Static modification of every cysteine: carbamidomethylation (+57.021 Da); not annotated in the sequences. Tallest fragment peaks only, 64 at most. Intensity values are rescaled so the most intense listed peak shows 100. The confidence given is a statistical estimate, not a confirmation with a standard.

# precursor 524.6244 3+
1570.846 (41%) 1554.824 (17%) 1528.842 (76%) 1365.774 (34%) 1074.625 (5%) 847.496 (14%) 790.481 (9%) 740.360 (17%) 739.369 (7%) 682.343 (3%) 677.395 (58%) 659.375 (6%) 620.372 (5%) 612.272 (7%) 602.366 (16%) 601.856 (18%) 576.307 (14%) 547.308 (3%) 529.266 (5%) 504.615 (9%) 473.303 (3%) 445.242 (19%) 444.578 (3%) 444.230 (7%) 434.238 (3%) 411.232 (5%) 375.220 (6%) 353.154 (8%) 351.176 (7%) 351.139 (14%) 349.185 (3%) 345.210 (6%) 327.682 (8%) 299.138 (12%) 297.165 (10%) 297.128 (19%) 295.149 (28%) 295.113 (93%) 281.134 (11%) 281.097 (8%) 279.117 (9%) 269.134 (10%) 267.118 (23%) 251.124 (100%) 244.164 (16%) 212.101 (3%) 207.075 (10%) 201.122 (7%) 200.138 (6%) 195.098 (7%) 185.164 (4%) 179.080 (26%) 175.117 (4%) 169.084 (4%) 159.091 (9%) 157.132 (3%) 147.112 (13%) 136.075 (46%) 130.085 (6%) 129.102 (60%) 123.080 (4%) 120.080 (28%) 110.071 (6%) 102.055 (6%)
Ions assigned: y1 +K 147.112, y2 +P 244.164, y3 +T 345.210, y4 +K 473.303, y5 +F 620.372, y6 +G 677.395, y7 +L 790.481, y8 +G 847.496, y10 +NI 1074.625, y11++ +K 601.856, y12 +Y 1365.774, b1 +(carb)-Y 207.075, b4 +YKN 612.272, y1-H2O 129.102, y1-NH3 130.085, y5-H2O 602.366, y6-H2O 659.375, a1 179.080, GFKT internal 434.238, Imm-F 120.080, Imm-Y 136.075
Possible sequences: {"(carb)-YYKNIGLGFKTPK": "fairly high, 90%"}
Modifications: carbamylation on the N-terminus
Formula: C75H114N18O19
Theoretical neutral mass: 1570.8508 Da
Cleavages seen: 12 of 12
Precursor neutral mass: 1570.851 Da
Residues the ladder does not order: none

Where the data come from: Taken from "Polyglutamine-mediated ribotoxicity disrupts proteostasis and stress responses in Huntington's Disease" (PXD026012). Organisms in this study: Homo sapiens and Mus musculus. Conditions of this sample: method: HCD, Orbitrap MS/MS peak list (MaxQuant). Proteolysis was carried out with trypsin. Charge deconvolution was applied to those fragments whose charge was readable.